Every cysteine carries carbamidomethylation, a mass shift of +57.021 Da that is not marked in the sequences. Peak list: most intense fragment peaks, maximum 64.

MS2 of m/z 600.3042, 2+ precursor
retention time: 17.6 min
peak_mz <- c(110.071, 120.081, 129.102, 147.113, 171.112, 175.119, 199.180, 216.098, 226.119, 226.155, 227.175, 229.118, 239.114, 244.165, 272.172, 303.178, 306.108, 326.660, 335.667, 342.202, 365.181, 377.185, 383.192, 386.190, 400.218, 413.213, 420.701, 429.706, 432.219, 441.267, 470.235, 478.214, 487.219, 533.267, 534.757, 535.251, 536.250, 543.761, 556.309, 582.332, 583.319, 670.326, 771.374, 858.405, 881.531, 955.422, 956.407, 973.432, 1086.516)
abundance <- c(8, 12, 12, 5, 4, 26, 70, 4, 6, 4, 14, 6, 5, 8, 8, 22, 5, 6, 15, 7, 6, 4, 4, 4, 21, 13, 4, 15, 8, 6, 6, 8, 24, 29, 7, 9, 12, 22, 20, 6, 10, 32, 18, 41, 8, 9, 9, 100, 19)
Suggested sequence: IIDSTHTEQR
Conf.: very high, 99%
Modifications: none | Calculated monoisotopic mass: 1198.5942 Da | Precursor mass error: -0.3 ppm | Protein match: Plasma membrane calcium-transporting ATPase 2 (ATP2B2, Q01814) | Position in protein: 803-812 | Species: Homo sapiens | Observed mass: 1198.594 Da | Stretches of unproven order: none
Peak labels:
175.119,y1
303.178,y2
432.219,y3
533.267,y4
670.326,y5
335.667,y5++
771.374,y6
386.190,y6++
858.405,y7
429.706,y7++
973.432,y8
487.219,y8++
1086.516,y9
543.761,y9++
227.175,b2
342.202,b3
326.660,y5-H2O++
377.185,y6-H2O++
420.701,y7-H2O++
955.422,y8-H2O
956.407,y8-NH3
478.214,y8-H2O++
534.757,y9-H2O++
535.251,y9-NH3++
199.180,a2
229.118,int ID
239.114,int TH
110.071,imm(H)

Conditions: The sample was sourced from Homo sapiens. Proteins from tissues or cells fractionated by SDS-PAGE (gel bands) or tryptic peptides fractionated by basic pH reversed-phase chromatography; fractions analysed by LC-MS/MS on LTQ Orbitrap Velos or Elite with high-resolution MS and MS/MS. Sample conditions: clinical group: histologically normal; time: adult; material: frontal cortex; extract: basic reversed-phase peptide fractionation; method: basic reversed-phase fractionation, LTQ Orbitrap Elite; fraction: 09. Fragmentation was done with HCD.